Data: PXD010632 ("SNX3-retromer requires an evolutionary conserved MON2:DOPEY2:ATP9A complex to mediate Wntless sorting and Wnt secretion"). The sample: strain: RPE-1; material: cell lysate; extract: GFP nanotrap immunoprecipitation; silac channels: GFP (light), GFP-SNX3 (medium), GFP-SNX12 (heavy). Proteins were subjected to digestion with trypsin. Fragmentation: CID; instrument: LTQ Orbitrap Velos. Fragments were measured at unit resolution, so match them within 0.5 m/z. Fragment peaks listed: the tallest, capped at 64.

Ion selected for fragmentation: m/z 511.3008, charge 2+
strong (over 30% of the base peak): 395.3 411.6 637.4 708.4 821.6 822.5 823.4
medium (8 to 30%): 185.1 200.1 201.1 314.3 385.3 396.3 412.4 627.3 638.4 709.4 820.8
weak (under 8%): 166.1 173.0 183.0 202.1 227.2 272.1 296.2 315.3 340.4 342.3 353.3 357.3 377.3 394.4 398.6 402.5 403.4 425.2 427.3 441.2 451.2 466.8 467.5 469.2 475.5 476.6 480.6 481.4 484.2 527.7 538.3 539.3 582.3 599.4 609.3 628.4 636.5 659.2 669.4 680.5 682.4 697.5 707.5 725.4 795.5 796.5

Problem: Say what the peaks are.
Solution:
mz,ion
185.1,y1 +R(+10.01)
395.3,y3 +PL
637.4,y5 +EL
708.4,y6 +A
821.6,y7 +L
411.6,y7++
201.1,b2 +AE
314.3,b3 +L
385.3,b4 +A
627.3,b6 +EL
377.3,y3-H2O
183.0,b2-H2O
296.2,b3-H2O
609.3,b6-H2O
173.0,a2
599.4,a6
396.3,y3 isotope
628.4,b6 isotope
638.4,y5 isotope
709.4,y6 isotope

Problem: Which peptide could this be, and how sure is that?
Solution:
- AELAELPLR(+10.01) (99%)

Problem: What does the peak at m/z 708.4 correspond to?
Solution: The peak at m/z 708.4 is y6: the last 6 residues (AELPLR), charge 1+.

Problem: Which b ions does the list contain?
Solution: b2, b3, b4 and b6.

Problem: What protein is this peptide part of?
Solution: Vacuolar protein sorting-associated protein 35 (VPS35, Q96QK1), residues 574 to 582.

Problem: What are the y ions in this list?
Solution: y1, y3, y5, y6 and y7.